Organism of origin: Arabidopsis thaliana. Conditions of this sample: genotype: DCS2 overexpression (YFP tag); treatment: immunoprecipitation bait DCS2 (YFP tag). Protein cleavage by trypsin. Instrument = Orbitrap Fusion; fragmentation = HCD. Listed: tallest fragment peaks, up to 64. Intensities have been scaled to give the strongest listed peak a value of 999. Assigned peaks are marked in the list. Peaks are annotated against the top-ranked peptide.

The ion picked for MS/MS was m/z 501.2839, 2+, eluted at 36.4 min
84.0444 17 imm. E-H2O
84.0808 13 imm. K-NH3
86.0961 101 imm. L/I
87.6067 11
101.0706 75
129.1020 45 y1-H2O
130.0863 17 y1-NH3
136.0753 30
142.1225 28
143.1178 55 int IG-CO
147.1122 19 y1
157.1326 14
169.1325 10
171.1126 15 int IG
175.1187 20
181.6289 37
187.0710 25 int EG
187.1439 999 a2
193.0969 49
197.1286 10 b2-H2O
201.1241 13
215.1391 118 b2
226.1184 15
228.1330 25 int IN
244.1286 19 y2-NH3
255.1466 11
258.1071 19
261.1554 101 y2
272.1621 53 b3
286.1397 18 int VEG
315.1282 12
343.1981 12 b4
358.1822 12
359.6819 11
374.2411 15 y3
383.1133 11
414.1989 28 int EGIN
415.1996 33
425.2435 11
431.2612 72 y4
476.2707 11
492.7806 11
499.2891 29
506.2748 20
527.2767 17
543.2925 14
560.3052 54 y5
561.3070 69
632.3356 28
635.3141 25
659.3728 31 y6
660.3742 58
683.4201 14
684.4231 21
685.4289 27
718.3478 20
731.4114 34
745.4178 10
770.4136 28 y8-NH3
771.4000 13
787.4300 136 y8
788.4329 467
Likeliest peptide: TIGAVEGINK 99%
Elemental formula: C43H76N12O15; Mass error: -2.1 ppm; Intensity explained: 61%; Bonds covered: 8 of 9; Order not shown by the fragments: T1-I2